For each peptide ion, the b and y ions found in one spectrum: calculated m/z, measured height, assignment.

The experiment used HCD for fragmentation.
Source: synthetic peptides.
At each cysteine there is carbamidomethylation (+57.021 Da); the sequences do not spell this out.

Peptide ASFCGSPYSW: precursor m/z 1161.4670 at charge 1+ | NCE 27
552.245 → 1000 (y4)
292.129 → 157 (y2)
870.345 → 105 (b8)
639.277 → 104 (y5)
610.229 → 103 (b6)
957.377 → 91 (b9)
856.329 → 54 (y7)
1003.398 → 51 (y8)
455.193 → 40 (y3)
696.299 → 38 (y6)
466.175 → 32 (b4)
205.097 → 22 (y1)
707.282 → 21 (b7)
523.197 → 16 (b5)

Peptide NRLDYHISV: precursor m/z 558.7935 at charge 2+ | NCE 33
400.196 → 1000 (b6²⁺)
662.326 → 875 (b5)
799.385 → 685 (b6)
499.262 → 374 (b4)
500.254 → 260 (b8²⁺)
456.738 → 129 (b7²⁺)
205.118 → 116 (y2)
912.469 → 29 (b7)
455.261 → 22 (y4)
318.202 → 22 (y3)
618.325 → 20 (y5)
271.151 → 19 (b2)
118.086 → 12 (y1)
384.235 → 8 (b3)
846.436 → 4 (y7)

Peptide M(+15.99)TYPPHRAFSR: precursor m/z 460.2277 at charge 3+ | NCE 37
484.265 → 1000 (y8²⁺)
435.738 → 557 (y7²⁺)
175.119 → 326 (y1)
565.796 → 223 (y9²⁺)
480.257 → 104 (y4)
387.212 → 93 (y6²⁺)
249.090 → 83 (b2)
616.320 → 69 (y10²⁺)
318.682 → 42 (y5²⁺)

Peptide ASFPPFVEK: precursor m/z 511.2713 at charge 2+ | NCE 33
716.398 → 1000 (y6)
619.345 → 404 (y5)
358.703 → 358 (y6²⁺)
863.466 → 74 (y7)
159.076 → 62 (b2)
375.224 → 46 (y3)
310.176 → 41 (y5²⁺)
147.113 → 41 (y1)
522.292 → 41 (y4)
276.155 → 32 (y2)
432.237 → 20 (y7²⁺)
950.498 → 16 (y8)
306.145 → 7 (b3)
403.198 → 3 (b4)

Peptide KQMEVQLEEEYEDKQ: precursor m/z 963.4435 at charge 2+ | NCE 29
147.076 → 1000 (y1)
275.171 → 849 (y2)
890.409 → 705 (b14²⁺)
616.312 → 651 (b5)
390.198 → 615 (y3)
768.848 → 558 (b12²⁺)
682.304 → 542 (y5)
857.455 → 477 (b7)
744.371 → 460 (b6)
1182.516 → 433 (y9)
1069.432 → 399 (y8)
986.498 → 398 (b8)
1310.575 → 385 (y10)
519.241 → 382 (y4)
1244.583 → 378 (b10)
257.161 → 332 (b2)
899.396 → 326 (y14²⁺)
940.389 → 325 (y7)
1115.540 → 325 (b9)
517.244 → 288 (b4)
704.327 → 283 (b11²⁺)
388.201 → 233 (b3)
811.347 → 220 (y6)
1407.646 → 219 (b11)
622.795 → 204 (b10²⁺)
1536.689 → 189 (b12)
1409.643 → 115 (y11)

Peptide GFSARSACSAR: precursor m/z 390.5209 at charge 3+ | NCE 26
483.233 → 1000 (y9²⁺)
439.717 → 83 (y8²⁺)
205.097 → 31 (b2)
493.219 → 25 (y4)
651.288 → 23 (y6)
175.119 → 23 (y1)
333.188 → 20 (y3)
404.198 → 17 (y7²⁺)
564.256 → 8 (y5)
246.156 → 5 (y2)
292.129 → 5 (b3)
247.113 → 4 (y4²⁺)
556.767 → 4 (y10²⁺)
606.299 → 2 (b6)
519.267 → 1 (b5)
677.337 → 1 (b7)
167.098 → 1 (y3²⁺)

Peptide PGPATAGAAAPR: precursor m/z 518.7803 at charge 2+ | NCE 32
613.342 → 1000 (y7)
714.389 → 971 (y8)
441.743 → 925 (y10²⁺)
542.305 → 854 (y6)
155.081 → 549 (b2)
939.501 → 486 (y11)
785.426 → 450 (y9)
175.119 → 368 (y1)
323.171 → 342 (b4)
470.254 → 267 (y11²⁺)
252.134 → 223 (b3)
414.246 → 188 (y4)
485.283 → 152 (y5)
343.209 → 150 (y3)
272.172 → 137 (y2)
424.219 → 79 (b5)

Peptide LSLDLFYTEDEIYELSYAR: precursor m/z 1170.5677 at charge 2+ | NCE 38
201.123 → 1000 (b2)
429.234 → 753 (b4)
1143.568 → 681 (y9)
609.336 → 617 (y5)
1488.685 → 591 (y12)
901.441 → 546 (y7)
1258.595 → 453 (y10)
496.251 → 450 (y4)
175.119 → 420 (y1)
1014.525 → 402 (y8)
1651.749 → 390 (y13)
1387.638 → 348 (y11)
738.378 → 324 (y6)
409.219 → 169 (y3)
246.156 → 132 (y2)
1798.817 → 118 (y14)
314.207 → 99 (b3)
542.318 → 52 (b5)
689.387 → 45 (b6)
956.454 → 15 (y15²⁺)

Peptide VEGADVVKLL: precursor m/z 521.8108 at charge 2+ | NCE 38
229.118 → 1000 (b2)
373.281 → 818 (y3)
286.140 → 595 (b3)
472.204 → 316 (b5)
472.349 → 213 (y4)
245.186 → 199 (y2)
571.272 → 129 (b6)
132.102 → 127 (y1)
814.503 → 75 (y8)
357.177 → 63 (b4)
571.418 → 42 (y5)
686.445 → 41 (y6)
943.546 → 39 (y9)
670.341 → 12 (b7)
757.482 → 11 (y7)
911.520 → 9 (b9)
798.436 → 2 (b8)

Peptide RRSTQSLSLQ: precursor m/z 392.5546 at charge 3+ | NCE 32
458.752 → 1000 (b8²⁺)
147.076 → 555 (y1)
501.289 → 446 (b4)
358.694 → 296 (b6²⁺)
415.236 → 271 (b7²⁺)
515.294 → 98 (b9²⁺)
916.496 → 46 (b8)
260.160 → 46 (y2)
829.464 → 45 (b7)
315.178 → 45 (b5²⁺)
716.380 → 22 (b6)
251.148 → 15 (b4²⁺)
157.108 → 10 (b2²⁺)

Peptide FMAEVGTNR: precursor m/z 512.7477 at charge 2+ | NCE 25
746.379 → 1000 (y7)
279.116 → 346 (b2)
447.231 → 345 (y4)
546.299 → 272 (y5)
675.342 → 231 (y6)
350.153 → 114 (b3)
479.196 → 91 (b4)
877.420 → 78 (y8)
439.213 → 39 (y8²⁺)
578.264 → 35 (b5)
390.210 → 29 (y3)
373.693 → 21 (y7²⁺)
289.162 → 12 (y2)
175.119 → 11 (y1)
338.175 → 6 (y6²⁺)
273.653 → 5 (y5²⁺)
635.286 → 3 (b6)